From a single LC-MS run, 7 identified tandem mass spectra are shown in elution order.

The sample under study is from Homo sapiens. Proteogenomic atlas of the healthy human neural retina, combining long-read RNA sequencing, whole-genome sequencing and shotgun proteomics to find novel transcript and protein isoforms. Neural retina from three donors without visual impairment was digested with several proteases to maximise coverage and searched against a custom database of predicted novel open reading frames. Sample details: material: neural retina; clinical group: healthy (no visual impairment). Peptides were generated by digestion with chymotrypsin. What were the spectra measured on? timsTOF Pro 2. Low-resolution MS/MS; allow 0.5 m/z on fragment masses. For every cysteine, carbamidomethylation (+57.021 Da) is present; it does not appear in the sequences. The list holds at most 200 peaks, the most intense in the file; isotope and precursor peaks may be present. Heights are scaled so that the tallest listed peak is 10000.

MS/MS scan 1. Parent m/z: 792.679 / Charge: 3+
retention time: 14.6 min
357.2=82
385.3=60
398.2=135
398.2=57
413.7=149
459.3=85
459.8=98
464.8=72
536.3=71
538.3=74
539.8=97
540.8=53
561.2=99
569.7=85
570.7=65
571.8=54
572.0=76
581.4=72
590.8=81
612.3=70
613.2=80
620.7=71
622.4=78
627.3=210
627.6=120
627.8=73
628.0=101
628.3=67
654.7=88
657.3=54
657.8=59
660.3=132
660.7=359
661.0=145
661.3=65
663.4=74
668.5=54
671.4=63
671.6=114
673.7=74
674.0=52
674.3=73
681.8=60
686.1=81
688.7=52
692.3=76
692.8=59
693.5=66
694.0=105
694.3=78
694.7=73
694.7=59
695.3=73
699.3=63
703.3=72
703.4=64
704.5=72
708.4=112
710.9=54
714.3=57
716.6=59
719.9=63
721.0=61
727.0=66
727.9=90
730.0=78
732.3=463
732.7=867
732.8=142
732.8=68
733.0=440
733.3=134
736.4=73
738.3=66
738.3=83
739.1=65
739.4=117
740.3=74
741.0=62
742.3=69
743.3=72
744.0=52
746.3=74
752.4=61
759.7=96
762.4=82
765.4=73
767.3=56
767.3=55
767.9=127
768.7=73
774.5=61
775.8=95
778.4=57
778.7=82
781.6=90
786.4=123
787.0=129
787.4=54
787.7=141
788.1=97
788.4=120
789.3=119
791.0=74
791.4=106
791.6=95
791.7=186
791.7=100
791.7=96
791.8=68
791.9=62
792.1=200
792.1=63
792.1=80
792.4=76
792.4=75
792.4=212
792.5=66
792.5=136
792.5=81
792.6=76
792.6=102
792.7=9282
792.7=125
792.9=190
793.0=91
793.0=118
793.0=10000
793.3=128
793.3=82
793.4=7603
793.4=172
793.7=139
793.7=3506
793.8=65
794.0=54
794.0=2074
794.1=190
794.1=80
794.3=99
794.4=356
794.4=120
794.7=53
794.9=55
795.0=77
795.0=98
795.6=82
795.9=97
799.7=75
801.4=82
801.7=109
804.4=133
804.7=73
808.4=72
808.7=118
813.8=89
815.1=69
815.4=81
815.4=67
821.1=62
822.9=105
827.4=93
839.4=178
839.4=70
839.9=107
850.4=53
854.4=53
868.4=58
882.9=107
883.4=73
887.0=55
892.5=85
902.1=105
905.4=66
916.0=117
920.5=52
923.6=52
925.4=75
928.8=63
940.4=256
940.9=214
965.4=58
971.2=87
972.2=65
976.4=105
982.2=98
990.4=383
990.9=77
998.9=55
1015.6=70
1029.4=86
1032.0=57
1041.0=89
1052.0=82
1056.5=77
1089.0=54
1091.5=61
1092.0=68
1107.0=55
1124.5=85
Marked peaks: 398.2 (y(3) +TDY) | 612.3 (y(5) +DV) | 699.3 (y(6) +S) | 732.3 (y(13)^2) | 660.7 (b(20)^3)
ID: HGASSEGSLSPDTRSHASDVTDY
Conf.: fairly confident
Mods: none
Theoretical neutral mass: 2375.0262 Da
Bond coverage: 4 of 22
Order not shown by the fragments: H1-S10, P11-A17, D19-V20, T21-Y23

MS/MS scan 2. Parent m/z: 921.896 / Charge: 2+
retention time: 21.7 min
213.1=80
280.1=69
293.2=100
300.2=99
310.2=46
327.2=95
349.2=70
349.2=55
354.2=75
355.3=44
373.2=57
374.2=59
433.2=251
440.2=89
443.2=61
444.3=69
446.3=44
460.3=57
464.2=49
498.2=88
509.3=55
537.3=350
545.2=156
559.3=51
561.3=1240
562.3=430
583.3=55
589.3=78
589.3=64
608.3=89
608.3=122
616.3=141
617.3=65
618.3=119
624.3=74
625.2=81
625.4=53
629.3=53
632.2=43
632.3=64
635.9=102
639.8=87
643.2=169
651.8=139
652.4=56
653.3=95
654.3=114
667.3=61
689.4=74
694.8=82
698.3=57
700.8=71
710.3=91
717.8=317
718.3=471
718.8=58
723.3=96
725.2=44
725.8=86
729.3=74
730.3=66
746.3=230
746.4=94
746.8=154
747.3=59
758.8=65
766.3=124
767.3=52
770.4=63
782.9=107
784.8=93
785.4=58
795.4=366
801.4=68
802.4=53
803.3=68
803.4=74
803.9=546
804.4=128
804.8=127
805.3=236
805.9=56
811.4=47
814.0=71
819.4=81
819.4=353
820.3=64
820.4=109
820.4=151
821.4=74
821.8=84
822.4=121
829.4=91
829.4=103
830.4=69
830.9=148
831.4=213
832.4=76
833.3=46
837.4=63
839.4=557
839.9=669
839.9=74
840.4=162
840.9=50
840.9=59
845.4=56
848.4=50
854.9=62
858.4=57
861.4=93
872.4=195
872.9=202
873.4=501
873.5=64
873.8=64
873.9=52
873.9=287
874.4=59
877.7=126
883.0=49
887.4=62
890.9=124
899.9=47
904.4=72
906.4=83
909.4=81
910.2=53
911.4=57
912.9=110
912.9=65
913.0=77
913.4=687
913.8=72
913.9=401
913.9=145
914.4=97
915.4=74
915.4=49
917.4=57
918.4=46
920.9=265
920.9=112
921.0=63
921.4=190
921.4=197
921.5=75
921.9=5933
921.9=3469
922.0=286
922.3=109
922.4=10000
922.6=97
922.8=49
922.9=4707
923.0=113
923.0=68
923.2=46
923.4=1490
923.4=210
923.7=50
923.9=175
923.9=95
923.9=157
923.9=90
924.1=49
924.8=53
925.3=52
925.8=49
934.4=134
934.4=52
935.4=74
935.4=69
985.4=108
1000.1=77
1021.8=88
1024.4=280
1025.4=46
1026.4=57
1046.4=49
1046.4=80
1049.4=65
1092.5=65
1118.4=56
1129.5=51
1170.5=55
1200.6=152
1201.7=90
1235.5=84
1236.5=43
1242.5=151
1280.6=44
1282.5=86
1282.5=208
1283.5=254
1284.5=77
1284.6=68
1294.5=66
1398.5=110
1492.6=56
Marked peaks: 537.3 (y(5)) | 608.3 (y(6) +A) | 819.4 (y(8) +PN) | 934.4 (y(9) +D) | 1282.5 (y(12) +PHN) | 446.3 (b(3) +KMW) | 561.3 (b(4) +D) | 795.4 (b(6) +PH) | 909.4 (b(7) +N) | 1024.4 (b(8) +D) | 1235.5 (b(10) +PN) | 618.3 (b(10)^2) | 717.8 (b(12)^2 +AQ) | 746.3 (b(13)^2 +G) | 803.9 (b(14)^2 +D) | 839.4 (b(15)^2 +A) | 801.4 (y(8)-H2O) | 917.4 (y(9)-NH3) | 912.9 (precursor-H2O^2) | 913.9 (precursor-NH3^2) | 562.3 (b(4)+i) | 820.3 (y(8)+i) | 910.2 (b(7)+i) | 1025.4 (b(8)+i) | 1236.5 (b(10)+i)
ID: KMWDPHNDPNAQGDAF
Conf.: confident
Mods: none
Theoretical neutral mass: 1841.7791 Da
Bond coverage: 11 of 15
Order not shown by the fragments: K1-W3, P5-H6, P9-N10

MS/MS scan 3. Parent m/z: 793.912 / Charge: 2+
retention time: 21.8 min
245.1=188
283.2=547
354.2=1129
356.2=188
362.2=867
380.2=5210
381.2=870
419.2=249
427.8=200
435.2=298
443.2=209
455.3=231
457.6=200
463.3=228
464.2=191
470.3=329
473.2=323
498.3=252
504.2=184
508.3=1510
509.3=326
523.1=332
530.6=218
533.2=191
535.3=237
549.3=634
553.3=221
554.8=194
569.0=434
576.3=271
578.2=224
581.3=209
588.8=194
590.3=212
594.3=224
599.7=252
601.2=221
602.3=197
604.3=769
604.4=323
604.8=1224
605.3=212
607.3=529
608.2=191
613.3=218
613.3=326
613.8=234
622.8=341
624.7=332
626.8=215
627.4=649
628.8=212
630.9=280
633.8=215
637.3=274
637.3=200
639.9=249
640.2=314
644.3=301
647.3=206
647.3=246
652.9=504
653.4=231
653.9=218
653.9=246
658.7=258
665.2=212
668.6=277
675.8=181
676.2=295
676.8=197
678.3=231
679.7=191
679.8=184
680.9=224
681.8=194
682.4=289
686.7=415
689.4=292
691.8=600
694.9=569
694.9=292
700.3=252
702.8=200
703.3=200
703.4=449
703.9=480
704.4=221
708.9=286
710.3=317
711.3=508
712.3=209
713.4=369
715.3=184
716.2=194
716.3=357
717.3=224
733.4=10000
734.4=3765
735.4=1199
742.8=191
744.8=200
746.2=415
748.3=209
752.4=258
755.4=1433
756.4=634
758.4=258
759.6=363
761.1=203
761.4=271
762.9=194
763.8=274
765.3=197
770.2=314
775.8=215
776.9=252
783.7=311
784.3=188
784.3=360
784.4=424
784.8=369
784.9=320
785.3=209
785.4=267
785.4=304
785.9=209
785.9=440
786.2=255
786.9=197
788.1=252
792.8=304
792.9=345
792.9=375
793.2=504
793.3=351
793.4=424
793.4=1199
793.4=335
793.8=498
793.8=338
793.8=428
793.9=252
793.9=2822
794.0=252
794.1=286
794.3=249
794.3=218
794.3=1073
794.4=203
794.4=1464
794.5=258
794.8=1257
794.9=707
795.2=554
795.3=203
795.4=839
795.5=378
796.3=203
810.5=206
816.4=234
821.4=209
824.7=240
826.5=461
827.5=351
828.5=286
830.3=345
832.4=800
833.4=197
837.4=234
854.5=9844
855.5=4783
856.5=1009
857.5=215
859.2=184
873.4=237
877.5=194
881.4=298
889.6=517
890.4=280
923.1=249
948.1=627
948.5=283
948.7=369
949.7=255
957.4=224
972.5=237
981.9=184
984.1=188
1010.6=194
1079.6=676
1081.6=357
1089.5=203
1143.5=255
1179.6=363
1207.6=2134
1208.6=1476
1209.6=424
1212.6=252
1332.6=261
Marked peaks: 283.2 (y(2) +TY) | 380.2 (y(3) +P) | 508.3 (y(4) +Q) | 733.4 (y(6) +PQ) | 832.4 (y(7) +V) | 1089.5 (y(9) +EQ) | 498.3 (b(4)) | 627.4 (b(5) +E) | 755.4 (b(6) +Q) | 854.5 (b(7) +V) | 1079.6 (b(9) +PQ) | 1207.6 (b(10) +Q) | 362.2 (y(3)-H2O) | 716.3 (y(6)-NH3) | 837.4 (b(7)-NH3) | 470.3 (a(4)) | 381.2 (y(3)+i) | 509.3 (y(4)+i) | 734.4 (y(6)+i) | 756.4 (b(6)+i) | 833.4 (y(7)+i) | 855.5 (b(7)+i) | 1208.6 (b(10)+i)
ID: LRDIEQVPQQPTY
Conf.: confident
Mods: none
Theoretical neutral mass: 1585.8100 Da
Bond coverage: 7 of 12
Order not shown by the fragments: L1-I4, P8-Q9, T12-Y13

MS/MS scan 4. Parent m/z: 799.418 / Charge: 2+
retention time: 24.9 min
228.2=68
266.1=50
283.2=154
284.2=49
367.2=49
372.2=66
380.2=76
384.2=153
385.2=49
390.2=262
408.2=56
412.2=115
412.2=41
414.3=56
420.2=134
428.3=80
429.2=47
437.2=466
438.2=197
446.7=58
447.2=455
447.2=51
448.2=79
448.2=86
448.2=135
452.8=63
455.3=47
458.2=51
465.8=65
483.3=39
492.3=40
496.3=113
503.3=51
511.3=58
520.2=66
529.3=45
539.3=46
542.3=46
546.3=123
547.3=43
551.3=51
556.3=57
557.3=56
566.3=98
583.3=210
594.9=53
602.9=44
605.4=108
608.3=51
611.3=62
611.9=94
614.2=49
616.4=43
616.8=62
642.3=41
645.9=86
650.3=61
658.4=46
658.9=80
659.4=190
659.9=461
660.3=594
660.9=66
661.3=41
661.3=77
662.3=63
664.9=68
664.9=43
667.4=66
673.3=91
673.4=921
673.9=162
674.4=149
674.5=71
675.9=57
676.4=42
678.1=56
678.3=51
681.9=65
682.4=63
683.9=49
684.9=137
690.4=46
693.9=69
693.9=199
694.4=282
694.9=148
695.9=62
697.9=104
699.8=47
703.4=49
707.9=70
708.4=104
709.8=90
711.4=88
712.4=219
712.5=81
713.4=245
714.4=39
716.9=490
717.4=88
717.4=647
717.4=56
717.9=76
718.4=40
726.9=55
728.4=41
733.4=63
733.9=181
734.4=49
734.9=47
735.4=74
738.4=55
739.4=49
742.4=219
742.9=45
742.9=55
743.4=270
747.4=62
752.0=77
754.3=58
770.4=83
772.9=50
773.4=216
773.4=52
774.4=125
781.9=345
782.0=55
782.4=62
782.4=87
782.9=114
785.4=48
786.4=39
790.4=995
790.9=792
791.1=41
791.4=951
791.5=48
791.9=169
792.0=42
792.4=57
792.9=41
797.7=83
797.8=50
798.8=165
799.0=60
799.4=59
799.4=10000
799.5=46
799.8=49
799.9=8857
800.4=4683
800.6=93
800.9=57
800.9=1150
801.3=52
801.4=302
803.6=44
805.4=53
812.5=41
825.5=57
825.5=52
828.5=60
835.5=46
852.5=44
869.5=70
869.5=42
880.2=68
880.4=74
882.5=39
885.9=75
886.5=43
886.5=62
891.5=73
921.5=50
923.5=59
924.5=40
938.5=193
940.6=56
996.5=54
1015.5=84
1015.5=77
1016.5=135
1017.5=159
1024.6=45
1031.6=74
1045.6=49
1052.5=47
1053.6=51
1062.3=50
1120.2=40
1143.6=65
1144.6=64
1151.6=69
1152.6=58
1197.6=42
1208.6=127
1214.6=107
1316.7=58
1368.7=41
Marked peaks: 390.2 (y(3) +HSF) | 447.2 (y(4) +G) | 546.3 (y(5) +V) | 660.3 (y(6) +N) | 773.4 (y(7) +I) | 886.5 (y(8) +I) | 1015.5 (y(9) +E) | 1143.6 (y(10) +K) | 1214.6 (y(11) +A) | 693.9 (y(13)^2 +AT) | 742.4 (y(14)^2 +P) | 283.2 (b(3) +NPA) | 384.2 (b(4) +T) | 455.3 (b(5) +A) | 583.3 (b(6) +K) | 712.4 (b(7) +E) | 825.5 (b(8) +I) | 938.5 (b(9) +I) | 1052.5 (b(10) +N) | 1151.6 (b(11) +V) | 1208.6 (b(12) +G) | 673.4 (b(13)^2 +H) | 716.9 (b(14)^2 +S) | 372.2 (y(3)-H2O) | 642.3 (y(6)-H2O) | 869.5 (y(8)-NH3) | 1197.6 (y(11)-NH3) | 1368.7 (y(13)-H2O) | 266.1 (b(3)-NH3) | 367.2 (b(4)-NH3) | 437.2 (b(5)-H2O) | 566.3 (b(6)-NH3) | 694.4 (b(7)-H2O) | 921.5 (b(9)-NH3) | 790.4 (precursor-H2O^2) | 385.2 (b(4)+i) | 547.3 (y(5)+i) | 1152.6 (b(11)+i)
ID: NPATAKEIINVGHSF
Conf.: confident
Mods: none
Theoretical neutral mass: 1596.8260 Da
Bond coverage: 14 of 14
Order not shown by the fragments: none

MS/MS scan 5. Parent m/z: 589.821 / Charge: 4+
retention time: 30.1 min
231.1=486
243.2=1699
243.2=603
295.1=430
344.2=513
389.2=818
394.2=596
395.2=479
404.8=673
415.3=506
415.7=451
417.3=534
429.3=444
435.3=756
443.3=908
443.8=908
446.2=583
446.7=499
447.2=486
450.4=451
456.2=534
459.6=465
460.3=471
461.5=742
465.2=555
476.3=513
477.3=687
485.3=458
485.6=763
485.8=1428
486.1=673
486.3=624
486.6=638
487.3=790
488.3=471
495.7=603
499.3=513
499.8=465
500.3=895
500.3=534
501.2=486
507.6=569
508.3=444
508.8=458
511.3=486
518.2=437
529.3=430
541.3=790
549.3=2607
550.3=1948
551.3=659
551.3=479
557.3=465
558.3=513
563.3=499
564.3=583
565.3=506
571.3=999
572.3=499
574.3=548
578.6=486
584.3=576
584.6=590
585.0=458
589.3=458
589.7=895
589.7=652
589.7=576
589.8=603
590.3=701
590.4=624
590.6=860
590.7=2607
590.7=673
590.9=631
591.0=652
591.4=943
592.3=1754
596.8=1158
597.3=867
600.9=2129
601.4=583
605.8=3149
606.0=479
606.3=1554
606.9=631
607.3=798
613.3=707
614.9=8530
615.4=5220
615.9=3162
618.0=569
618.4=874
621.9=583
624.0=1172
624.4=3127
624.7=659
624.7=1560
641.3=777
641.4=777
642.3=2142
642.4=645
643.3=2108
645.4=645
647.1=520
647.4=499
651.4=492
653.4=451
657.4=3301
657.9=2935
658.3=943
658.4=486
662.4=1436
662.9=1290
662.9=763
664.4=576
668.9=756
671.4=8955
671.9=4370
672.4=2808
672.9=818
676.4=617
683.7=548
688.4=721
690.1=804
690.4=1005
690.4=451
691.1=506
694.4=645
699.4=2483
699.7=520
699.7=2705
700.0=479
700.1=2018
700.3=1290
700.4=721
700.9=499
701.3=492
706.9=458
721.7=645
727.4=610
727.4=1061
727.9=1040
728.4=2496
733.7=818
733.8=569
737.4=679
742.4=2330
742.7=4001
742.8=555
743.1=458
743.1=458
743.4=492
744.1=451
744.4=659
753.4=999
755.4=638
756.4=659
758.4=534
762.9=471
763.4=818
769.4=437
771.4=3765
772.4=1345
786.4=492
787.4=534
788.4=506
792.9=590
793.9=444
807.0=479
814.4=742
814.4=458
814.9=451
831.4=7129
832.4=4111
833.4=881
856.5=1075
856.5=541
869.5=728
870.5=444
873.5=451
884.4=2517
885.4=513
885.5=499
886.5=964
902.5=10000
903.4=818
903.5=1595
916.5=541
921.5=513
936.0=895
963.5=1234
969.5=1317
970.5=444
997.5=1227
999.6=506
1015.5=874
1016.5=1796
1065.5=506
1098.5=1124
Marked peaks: 487.3 (y(4)) | 744.4 (y(6) +RT) | 831.4 (y(7) +S) | 902.5 (y(8) +A) | 1015.5 (y(9) +I) | 415.3 (b(5)) | 529.3 (b(6) +N) | 443.3 (b(9)^2 +EKV) | 614.9 (b(12)^2 +LTE) | 671.4 (b(13)^2 +I) | 763.4 (b(15)^2 +IA) | 624.4 (b(18)^3 +SRT) | 742.7 (b(21)^3 +PEE) | 243.2 (y(2)-H2O) | 884.4 (y(8)-H2O) | 997.5 (y(9)-H2O) | 605.8 (b(12)-H2O^2) | 832.4 (y(7)+i) | 903.4 (y(8)+i)
ID: KGAGTNEKVLTEIIASRTPEEL
Conf.: confident
Mods: none
Theoretical neutral mass: 2355.2646 Da
Bond coverage: 10 of 21
Order not shown by the fragments: K1-T5, E7-V9, L10-E12, R17-T18, P19-E21

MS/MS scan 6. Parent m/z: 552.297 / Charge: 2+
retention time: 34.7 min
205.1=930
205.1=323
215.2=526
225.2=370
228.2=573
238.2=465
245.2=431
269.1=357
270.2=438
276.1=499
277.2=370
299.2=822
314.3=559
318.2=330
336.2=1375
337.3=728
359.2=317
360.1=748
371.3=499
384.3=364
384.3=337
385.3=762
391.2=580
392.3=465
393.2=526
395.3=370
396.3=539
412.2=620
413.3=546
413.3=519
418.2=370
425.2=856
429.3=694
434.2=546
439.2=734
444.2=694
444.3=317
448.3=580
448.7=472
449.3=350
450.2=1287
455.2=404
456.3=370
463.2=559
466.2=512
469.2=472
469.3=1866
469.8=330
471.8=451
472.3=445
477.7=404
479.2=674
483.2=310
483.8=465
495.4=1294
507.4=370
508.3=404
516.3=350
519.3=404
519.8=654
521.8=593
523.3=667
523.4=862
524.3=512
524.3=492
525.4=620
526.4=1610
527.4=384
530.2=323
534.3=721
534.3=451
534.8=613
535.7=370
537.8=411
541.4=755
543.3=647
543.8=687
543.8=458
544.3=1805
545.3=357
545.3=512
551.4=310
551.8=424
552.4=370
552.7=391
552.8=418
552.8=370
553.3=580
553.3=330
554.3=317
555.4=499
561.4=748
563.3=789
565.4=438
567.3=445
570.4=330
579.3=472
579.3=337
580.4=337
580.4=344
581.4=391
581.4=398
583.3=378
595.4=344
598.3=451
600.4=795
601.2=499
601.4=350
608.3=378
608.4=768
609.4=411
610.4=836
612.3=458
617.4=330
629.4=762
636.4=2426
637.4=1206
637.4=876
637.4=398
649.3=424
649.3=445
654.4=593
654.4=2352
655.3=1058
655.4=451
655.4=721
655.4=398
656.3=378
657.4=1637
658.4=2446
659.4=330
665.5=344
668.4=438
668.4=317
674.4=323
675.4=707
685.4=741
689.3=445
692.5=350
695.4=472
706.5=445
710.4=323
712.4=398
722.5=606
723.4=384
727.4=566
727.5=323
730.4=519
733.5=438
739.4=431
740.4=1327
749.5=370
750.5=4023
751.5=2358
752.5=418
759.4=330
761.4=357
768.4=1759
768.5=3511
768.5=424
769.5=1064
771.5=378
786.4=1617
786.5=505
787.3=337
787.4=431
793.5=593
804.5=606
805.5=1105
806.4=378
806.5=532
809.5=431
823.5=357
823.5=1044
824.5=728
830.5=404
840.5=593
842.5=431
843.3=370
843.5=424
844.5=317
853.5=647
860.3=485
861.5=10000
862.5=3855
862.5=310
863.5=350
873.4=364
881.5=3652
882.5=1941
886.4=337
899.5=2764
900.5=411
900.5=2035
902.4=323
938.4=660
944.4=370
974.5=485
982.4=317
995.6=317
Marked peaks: 205.1 (y(1) +W) | 336.2 (y(2) +M) | 393.2 (y(3) +G) | 450.2 (y(4) +G) | 563.3 (y(5) +I) | 804.5 (y(7) +KI) | 861.5 (y(8) +G) | 974.5 (y(9) +I) | 541.4 (b(5)) | 654.4 (b(6) +I) | 768.5 (b(8) +GG) | 899.5 (b(9) +M) | 658.4 (y(6)-H2O) | 786.4 (y(7)-H2O) | 225.2 (b(2)-H2O) | 523.4 (b(5)-H2O) | 636.4 (b(6)-H2O) | 750.5 (b(8)-H2O) | 881.5 (b(9)-H2O) | 215.2 (a(2)) | 740.4 (a(8)) | 655.3 (b(6)+i) | 659.4 (y(6)-H2O+i) | 862.5 (y(8)+i) | 900.5 (b(9)+i)
ID: EIGKIIGGMW
Conf.: confident
Mods: none
Theoretical neutral mass: 1102.5845 Da
Bond coverage: 8 of 9
Order not shown by the fragments: K4-I5

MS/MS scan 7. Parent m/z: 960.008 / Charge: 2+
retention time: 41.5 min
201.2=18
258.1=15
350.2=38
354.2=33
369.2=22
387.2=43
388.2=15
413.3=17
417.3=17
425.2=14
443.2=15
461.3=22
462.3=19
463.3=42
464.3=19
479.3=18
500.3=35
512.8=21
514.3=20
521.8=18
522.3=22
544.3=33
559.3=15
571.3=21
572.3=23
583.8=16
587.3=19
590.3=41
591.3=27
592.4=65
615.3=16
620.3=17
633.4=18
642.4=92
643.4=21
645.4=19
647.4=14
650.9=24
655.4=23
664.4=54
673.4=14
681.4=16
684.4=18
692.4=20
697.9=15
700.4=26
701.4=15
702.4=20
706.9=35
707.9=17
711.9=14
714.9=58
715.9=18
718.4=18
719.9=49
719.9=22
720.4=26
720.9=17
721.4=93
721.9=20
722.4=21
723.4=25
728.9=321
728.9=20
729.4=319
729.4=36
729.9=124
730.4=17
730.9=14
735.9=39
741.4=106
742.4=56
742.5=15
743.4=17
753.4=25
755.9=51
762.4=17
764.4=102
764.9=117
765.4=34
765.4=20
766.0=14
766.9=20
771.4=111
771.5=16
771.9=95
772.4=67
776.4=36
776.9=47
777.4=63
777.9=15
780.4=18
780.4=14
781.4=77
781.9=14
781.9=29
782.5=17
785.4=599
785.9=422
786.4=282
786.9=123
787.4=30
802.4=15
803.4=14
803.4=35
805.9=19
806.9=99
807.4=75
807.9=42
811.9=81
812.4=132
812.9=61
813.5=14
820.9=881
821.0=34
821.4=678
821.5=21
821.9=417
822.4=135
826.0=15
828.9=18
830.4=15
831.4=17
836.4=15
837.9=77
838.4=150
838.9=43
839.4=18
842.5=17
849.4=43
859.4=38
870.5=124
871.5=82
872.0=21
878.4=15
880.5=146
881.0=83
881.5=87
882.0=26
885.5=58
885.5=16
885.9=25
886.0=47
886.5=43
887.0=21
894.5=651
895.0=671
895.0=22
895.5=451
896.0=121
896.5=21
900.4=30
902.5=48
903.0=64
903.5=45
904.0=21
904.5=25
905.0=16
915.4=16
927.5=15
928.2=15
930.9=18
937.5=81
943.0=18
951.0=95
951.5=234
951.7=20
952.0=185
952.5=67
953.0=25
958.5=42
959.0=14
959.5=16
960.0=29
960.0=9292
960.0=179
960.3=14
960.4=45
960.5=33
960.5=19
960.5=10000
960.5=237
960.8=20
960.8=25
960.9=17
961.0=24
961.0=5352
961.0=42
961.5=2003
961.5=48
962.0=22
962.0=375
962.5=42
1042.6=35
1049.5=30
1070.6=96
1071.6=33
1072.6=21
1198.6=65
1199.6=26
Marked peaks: 350.2 (y(3) +AFL) | 463.3 (y(4) +I) | 592.4 (y(5) +E) | 721.4 (y(6) +E) | 849.4 (y(7) +Q) | 1049.5 (y(9) +SL) | 781.4 (y(13)^2) | 514.3 (b(4)) | 642.4 (b(5) +K) | 741.4 (b(6) +V) | 870.5 (b(7) +E) | 1070.6 (b(9) +SL) | 1198.6 (b(10) +Q) | 728.9 (b(12)^2 +EE) | 785.4 (b(13)^2 +I) | 820.9 (b(14)^2 +A) | 894.5 (b(15)^2 +F) | 723.4 (b(6)-H2O) | 951.0 (precursor-H2O^2) | 643.4 (b(5)+i) | 742.4 (b(6)+i) | 871.5 (b(7)+i) | 1071.6 (b(9)+i) | 1199.6 (b(10)+i)
ID: DLERKVESLQEEIAFL
Conf.: confident
Mods: none
Theoretical neutral mass: 1918.0048 Da
Bond coverage: 12 of 15
Order not shown by the fragments: D1-E3, S8-L9